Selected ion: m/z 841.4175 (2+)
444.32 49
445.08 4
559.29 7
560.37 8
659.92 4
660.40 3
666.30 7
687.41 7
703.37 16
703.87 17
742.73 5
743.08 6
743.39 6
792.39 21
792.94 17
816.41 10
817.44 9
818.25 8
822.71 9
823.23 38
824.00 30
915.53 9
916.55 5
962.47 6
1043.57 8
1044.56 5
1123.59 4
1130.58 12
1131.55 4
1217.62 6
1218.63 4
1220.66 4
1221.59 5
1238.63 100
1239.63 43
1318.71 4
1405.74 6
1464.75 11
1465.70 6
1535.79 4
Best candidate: YLSTSSGAVEKDPEAK (prob. 0.99)
Elemental formula: C72H116N18O28
Precursor error: -0.1 ppm
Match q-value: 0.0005
Protein: Putative ATP-dependent RNA helicase YLR419W (YLR419W, Q06698)
Position in protein: 1227-1242
Fragment annotation: y4 444.32, y5 559.29, y13²⁺ 659.92, y6 687.41, y14²⁺ 703.37, y7 816.41, y8 915.53, y8 13C 916.55, y10 1043.57, y10 13C 1044.56, b11 1123.59, y11 1130.58, y11 13C 1131.55, y12 1217.62, y12 13C 1218.63, b12-H2O 1220.66, b12-NH3 1221.59, b12 1238.63, b12 13C 1239.63, y14 1405.74, b14 1464.75, b14 13C 1465.70, b15 1535.79

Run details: The sample was prepared from Saccharomyces cerevisiae. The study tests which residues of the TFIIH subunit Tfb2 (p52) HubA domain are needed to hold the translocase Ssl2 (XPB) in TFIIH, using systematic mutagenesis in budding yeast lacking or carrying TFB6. Rad3-protein A IgG-Dynabead pull-down from whole-cell extract, TEV elution, S-Trap trypsin digestion; Easy nLC1000 C18 nano-LC, 60 min gradient; Orbitrap Eclipse DDA with ion-trap CID MS2; MaxQuant label-free iBAQ. Sample conditions: material: Rad3-protein A immunoprecipitate (TFIIH) from whole-cell extract; medium: CSM minus leucine; extract: IgG pull-down, TEV elution, trypsin digest. For digestion, trypsin was used. The instrument in this experiment was Orbitrap Eclipse. Low-resolution MS/MS; allow 0.5 m/z on fragment masses.